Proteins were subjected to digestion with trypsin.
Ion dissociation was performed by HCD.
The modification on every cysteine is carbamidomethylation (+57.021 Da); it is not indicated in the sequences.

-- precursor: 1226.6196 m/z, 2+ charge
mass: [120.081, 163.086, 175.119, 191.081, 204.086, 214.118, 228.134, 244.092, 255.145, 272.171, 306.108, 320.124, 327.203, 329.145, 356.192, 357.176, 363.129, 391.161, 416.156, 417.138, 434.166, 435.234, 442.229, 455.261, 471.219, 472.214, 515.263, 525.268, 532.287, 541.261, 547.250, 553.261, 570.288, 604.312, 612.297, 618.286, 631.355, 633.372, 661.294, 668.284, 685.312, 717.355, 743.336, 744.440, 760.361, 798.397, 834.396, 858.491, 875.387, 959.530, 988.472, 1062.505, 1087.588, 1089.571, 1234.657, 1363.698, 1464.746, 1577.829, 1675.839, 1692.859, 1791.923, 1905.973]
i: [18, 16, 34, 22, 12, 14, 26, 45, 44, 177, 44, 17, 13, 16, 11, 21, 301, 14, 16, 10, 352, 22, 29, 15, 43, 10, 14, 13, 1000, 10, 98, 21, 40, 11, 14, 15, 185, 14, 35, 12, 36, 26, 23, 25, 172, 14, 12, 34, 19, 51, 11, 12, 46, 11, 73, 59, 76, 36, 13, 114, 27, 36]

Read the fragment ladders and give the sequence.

Neutral mass 2451.225 Da (precursor m/z 1226.6196, 2+).

y series read C-terminus first; origin at water plus a proton (19.018):
y1 175.119: +156.101 = R
y2 272.171: +97.052 = P
y3 435.234: +163.063 = Y
y4 532.287: +97.053 = P
y5 631.355: +99.068 = V
y6 744.440: +113.085 = L/I
y8 959.530: +215.090 = a gap that could be N + T, or Q + S
y9 1087.588: +128.058 = Q
y10 1234.657: +147.069 = F
y11 1363.698: +129.041 = E
y12 1464.746: +101.048 = T
y13 1577.829: +113.083 = L/I
y14 1692.859: +115.030 = D
y15 1791.923: +99.064 = V
y16 1905.973: +114.050 = N
Step from the final y ion to the whole peptide (MH+): 546.26 = a stretch that the mass alone does not identify

b ions, from the N-terminus, starting at a proton (1.007):
b1 191.081: +190.074 = F with the terminal +43.01
b2 306.108: +115.027 = D
b3 363.129: +57.021 = G
b4 434.166: +71.037 = A
b5 547.250: +113.084 = L/I
b6 661.294: +114.044 = N
b7 760.361: +99.067 = V
b8 875.387: +115.026 = D
b9 988.472: +113.085 = L/I

From these steps alone: [Carbamyl]-FDGALNVDLTEFQ[215.090 Da]LVPYPR. L is written for L/I.

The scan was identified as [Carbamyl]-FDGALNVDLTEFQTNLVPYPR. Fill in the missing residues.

TN weighs 215.091, for the gap of 215.090.
The peptide's calculated mass is 2451.207 Da.

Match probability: 0.90
Annotation: 175.119 -> y1; 272.171 -> y2; 435.234 -> y3; 532.287 -> y4; 631.355 -> y5; 744.440 -> y6; 959.530 -> y8; 1087.588 -> y9; 1234.657 -> y10; 1363.698 -> y11; 1464.746 -> y12; 1577.829 -> y13; 1692.859 -> y14; 1791.923 -> y15; 1905.973 -> y16; 191.081 -> b1; 306.108 -> b2; 363.129 -> b3; 434.166 -> b4; 547.250 -> b5; 661.294 -> b6; 760.361 -> b7; 875.387 -> b8; 988.472 -> b9; 255.145 -> y2-NH3; 515.263 -> y4-NH3; 1675.839 -> y14-NH3; 416.156 -> b4-H2O; 743.336 -> b7-NH3; 163.086 -> a1; 214.118 -> int. NV; 228.134 -> int. LN; 244.092 -> int. DGA; 327.203 -> int. LNV; 329.145 -> int. NVD; 356.192 -> int. GALN; 357.176 -> int. DGAL; 442.229 -> int. LNVD; 120.081 -> imm F